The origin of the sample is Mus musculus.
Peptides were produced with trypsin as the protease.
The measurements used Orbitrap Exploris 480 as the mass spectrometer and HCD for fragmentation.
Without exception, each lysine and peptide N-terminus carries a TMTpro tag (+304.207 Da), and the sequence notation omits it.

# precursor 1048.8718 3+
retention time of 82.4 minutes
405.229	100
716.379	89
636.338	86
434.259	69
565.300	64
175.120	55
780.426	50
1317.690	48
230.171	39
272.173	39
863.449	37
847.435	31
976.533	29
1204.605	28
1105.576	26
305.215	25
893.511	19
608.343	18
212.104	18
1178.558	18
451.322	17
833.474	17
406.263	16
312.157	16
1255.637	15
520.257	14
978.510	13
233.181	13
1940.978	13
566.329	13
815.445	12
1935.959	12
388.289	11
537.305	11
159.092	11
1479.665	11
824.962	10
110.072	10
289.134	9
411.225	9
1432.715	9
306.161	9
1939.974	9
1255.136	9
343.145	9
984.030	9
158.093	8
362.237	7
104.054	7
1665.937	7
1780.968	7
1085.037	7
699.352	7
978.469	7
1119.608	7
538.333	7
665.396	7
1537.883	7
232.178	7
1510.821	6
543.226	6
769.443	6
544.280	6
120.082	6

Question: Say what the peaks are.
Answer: 175.120: y1 +R, 306.161: y2 +M, 405.229: y3 +V, 520.257: y4 +D, 716.379: y6 +PV, 863.449: y7 +F, 976.533: y8 +L, 1105.576: y9 +E, 1537.883: y10 +K, 769.443: y10²⁺, 1665.937: y11 +Q, 833.474: y11²⁺, 1780.968: y12 +D, 984.030: y13²⁺ +W, 1255.136: y18²⁺, 434.259: b1 +E, 565.300: b2 +M, 636.338: b3 +A, 847.435: b5 +PN, 978.469: b6 +M, 1178.558: b8 +AE, 1479.665: b10 +WD, 1085.037: b13²⁺ +QKE, 158.093: y1-NH3, 289.134: y2-NH3, 699.352: y6-NH3, 824.962: y11-NH3²⁺, 406.263: a1, 537.305: a2, 608.343: a3, 212.104: internal PN, 312.157: internal PVD, 343.145: internal PNM, 411.225: internal PVDV, 543.226: internal PNMAE, 104.054: Imm-M, 120.082: Imm-F, 159.092: Imm-W, 305.215: tag ion, 1255.637: y18²⁺+i

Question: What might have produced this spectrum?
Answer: EMAPNMAEWDQKELFPVDVMR
How sure: 99%

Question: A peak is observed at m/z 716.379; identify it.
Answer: m/z 716.379 = y6; the last 6 residues (PVDVMR), charge 1+.

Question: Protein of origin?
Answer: Isobutyryl-CoA dehydrogenase, mitochondrial (Acad8, Q9D7B6), residues 57 to 77.